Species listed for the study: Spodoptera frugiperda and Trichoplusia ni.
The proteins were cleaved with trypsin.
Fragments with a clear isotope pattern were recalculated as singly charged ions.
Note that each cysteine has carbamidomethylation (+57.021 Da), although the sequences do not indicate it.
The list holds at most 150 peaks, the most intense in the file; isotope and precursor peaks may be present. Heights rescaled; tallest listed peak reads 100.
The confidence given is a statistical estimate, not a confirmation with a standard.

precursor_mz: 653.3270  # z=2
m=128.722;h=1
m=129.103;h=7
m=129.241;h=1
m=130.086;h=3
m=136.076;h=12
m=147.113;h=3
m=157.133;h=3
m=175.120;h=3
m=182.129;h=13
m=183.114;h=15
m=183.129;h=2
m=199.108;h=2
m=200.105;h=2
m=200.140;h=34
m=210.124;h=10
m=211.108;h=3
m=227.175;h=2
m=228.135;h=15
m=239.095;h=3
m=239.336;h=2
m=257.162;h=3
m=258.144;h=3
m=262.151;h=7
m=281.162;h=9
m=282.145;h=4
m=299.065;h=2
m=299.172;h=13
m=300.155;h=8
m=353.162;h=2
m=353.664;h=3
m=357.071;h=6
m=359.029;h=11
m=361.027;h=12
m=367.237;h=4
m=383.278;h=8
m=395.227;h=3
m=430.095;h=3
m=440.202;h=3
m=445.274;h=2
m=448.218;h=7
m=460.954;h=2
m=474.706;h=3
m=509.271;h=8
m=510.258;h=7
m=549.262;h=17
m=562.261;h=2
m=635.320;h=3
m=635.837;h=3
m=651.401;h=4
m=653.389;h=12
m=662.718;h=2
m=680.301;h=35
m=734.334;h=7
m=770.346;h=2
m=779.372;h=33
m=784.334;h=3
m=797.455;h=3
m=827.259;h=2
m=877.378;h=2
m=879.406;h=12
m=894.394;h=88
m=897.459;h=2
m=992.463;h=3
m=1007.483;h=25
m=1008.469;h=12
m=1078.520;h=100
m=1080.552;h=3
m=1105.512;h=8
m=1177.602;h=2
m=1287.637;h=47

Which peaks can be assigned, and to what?
y1 175.120; a2 200.140; b2-18 210.124; b2-17 211.108; b2 228.135; y2 262.151; b3-18 281.162; b3-17 282.145; b3 299.172; int. AID 300.155; b4-17 395.227; y4 448.218; b5-18 509.271; b5-17 510.258; y5 549.262; y6 680.301; y7 779.372; y8-17 877.378; y8 894.394; b9-18 897.459; y9 1007.483; y10 1078.520; y11 1177.602

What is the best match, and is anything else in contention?
- QVAIDVMTGESR [99%]

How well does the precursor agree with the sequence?
That is an error of 0.0 ppm, since the calculated m/z is 653.3270.

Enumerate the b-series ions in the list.
b2 and b3.

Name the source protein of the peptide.
Phosphatidylinositide phosphatase SAC2 isoform X1 (LOC118270266, A0A9R0DV96, Spodoptera frugiperda), residues 611 to 622; number of other genes with the same peptide: 3.